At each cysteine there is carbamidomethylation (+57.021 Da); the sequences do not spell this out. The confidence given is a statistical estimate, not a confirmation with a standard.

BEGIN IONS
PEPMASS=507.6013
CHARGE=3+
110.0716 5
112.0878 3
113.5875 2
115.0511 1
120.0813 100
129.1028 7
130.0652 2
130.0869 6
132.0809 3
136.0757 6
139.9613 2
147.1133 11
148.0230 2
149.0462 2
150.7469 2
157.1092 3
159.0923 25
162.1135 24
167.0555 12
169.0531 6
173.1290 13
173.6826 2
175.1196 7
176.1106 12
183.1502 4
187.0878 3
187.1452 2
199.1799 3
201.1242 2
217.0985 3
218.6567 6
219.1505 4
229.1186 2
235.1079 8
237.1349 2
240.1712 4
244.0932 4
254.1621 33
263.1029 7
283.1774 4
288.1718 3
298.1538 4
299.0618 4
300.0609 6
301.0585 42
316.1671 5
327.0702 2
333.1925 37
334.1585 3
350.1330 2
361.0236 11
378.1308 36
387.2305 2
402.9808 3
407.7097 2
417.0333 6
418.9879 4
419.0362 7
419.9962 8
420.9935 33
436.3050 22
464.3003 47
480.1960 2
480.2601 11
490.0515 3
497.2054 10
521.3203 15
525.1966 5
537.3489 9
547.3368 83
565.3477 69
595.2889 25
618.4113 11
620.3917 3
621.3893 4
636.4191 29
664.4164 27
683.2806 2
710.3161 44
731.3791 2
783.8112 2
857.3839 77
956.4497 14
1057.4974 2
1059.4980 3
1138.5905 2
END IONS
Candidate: RPPITVFDDFWK - 99%
Molecular formula: C74H105N17O18
Precursor mass error: -0.2 ppm
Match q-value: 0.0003
Order not shown by the fragments: R1-P2
Explained peaks: 147.1133 = y1+ +K, 333.1925 = y2+ +W, 480.2601 = y3+ +F, 595.2889 = y4+ +D, 710.3161 = y5+ +D, 857.3839 = y6+ +F, 956.4497 = y7+ +V, 1057.4974 = y8+ +T, 254.1621 = b2+ +RP, 176.1106 = b3++ +P, 464.3003 = b4+ +I, 565.3477 = b5+ +T, 283.1774 = b5++, 664.4164 = b6+ +V, 129.1028 = y1-H2O+, 130.0869 = y1-NH3+, 316.1671 = y2-NH3+, 237.1349 = b2-NH3+, 547.3368 = b5-H2O+, 436.3050 = a4+, 537.3489 = a5+, 636.4191 = a6+, 173.1290 = internal-TV-CO, 201.1242 = internal-TV, 235.1079 = internal-FD-CO, 263.1029 = internal-FD, 334.1585 = internal-FW, 378.1308 = internal-FDD, 525.1966 = internal-FDDF, 112.0878 = imm(R-NH3), 120.0813 = imm(F), 159.0923 = imm(W)

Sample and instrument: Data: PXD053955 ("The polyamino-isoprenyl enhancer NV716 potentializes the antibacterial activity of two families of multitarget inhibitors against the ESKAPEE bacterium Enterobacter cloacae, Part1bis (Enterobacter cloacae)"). Organism(s): Enterobacter cloacae. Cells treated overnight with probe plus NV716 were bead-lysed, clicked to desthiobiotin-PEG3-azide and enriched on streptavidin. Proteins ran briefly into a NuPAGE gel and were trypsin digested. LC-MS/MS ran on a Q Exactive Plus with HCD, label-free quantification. Sample conditions: strain: ATCC 23355; material: cell lysate; extract: streptavidin enrichment of click-labelled proteins. The enzyme used for digestion was trypsin. Which instrument? Q Exactive Plus. Fragments with a clear isotope pattern were recalculated as singly charged ions.